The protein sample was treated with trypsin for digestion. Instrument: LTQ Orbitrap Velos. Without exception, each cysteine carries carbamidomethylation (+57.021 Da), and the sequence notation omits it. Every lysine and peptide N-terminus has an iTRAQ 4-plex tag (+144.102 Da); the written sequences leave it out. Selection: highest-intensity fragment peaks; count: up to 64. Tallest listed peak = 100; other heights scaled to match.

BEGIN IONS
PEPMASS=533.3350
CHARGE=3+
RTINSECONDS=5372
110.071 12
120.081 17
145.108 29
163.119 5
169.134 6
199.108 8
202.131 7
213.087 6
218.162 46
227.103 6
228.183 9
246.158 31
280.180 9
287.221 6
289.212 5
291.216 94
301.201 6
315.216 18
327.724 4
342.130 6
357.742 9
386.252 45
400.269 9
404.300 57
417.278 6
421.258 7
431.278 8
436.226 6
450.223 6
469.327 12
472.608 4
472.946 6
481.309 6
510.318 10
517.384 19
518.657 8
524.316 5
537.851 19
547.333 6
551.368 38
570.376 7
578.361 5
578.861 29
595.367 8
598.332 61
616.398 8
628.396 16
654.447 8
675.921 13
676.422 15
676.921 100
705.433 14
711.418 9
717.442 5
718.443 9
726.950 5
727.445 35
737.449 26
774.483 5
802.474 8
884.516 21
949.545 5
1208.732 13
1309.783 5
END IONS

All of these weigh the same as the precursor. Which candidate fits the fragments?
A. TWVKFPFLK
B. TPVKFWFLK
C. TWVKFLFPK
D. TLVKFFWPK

Choice B, TPVKFWFLK. b and y ions with a match: 6 for A, 12 for B, 3 for C and 3 for D.

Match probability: 99%
Marked peaks:
- 676.921: y8^2
- 291.216: y1
- 404.300: y2
- 218.162: a1
- 551.368: y3
- 246.158: b1
- 578.861: y6^2
- 737.449: y4
- 884.516: y5
- 315.216: a2
- 120.081: immonium F
- 628.396: y7^2
- 469.327: internal PVK
- 357.742: b4^2
- 431.278: b5^2
- 616.398: internal PVKF
- 802.474: internal PVKFW
- 949.545: internal PVKFWF
- 524.316: b6^2